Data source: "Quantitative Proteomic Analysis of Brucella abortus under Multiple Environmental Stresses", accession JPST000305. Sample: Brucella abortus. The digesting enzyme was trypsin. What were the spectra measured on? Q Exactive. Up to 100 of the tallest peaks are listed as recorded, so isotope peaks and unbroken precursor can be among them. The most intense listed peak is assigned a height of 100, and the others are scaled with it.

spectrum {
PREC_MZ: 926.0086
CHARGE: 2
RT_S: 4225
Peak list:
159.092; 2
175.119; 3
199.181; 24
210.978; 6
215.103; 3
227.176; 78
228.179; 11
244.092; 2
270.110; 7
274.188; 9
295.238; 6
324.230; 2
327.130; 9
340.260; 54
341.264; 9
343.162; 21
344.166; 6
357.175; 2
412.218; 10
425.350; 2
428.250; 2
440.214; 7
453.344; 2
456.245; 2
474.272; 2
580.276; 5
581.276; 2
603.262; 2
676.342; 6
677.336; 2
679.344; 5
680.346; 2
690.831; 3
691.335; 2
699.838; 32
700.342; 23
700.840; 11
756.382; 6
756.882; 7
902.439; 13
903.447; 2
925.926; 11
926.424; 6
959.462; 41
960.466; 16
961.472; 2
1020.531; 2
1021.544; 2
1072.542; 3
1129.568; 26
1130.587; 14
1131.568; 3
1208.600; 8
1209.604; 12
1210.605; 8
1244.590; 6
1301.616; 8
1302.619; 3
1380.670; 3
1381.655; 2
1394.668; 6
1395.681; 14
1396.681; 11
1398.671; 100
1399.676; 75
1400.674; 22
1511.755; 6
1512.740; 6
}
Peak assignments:
1398.67 y(14)
227.18 b(2)
1399.68 y(14) isotope
340.26 b(3)
959.46 y(9)
699.84 y(14)^2+
1129.57 y(11)
199.18 a(2)
700.34 y(14)^2+ isotope
1400.67 y(14) 2nd isotope
343.16 internal GDGI
960.47 y(9) isotope
902.44 y(8)
700.84 y(14)^2+ 2nd isotope
228.18 b(2) isotope
274.19 y(2)
327.13 internal PGDG
341.26 b(3) isotope
1301.62 y(13)
440.21 internal PGDGI
756.88 y(15)^2+ isotope
270.11 internal PGD
756.38 y(15)^2+
1511.76 y(15)
1244.59 y(12)
344.17 internal GDGI isotope
676.34 y(6)
1302.62 y(13) isotope
175.12 y(1)
1380.67 y(14)-H2O
690.83 y(14)-H2O^2+
1072.54 y(10)
324.23 internal LLP
961.47 y(9) 2nd isotope
903.45 y(8) isotope
425.35 a(4)
1381.66 y(14)-NH3
453.34 b(4)
691.34 y(14)-H2O^2+ isotope
474.27 y(4)
Rank 1: LLLLPGDGIGPEAMAEVR
Chance of being right: 99%
Also possible: n/a
Molecular formula: C82H139N21O25S; Monoisotopic mass: 1849.9972 Da; Explained intensity: 81%; Cleavages seen: 13 of 17; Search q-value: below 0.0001; Order taken from the database: P11-E12, A13-M14, A15-E16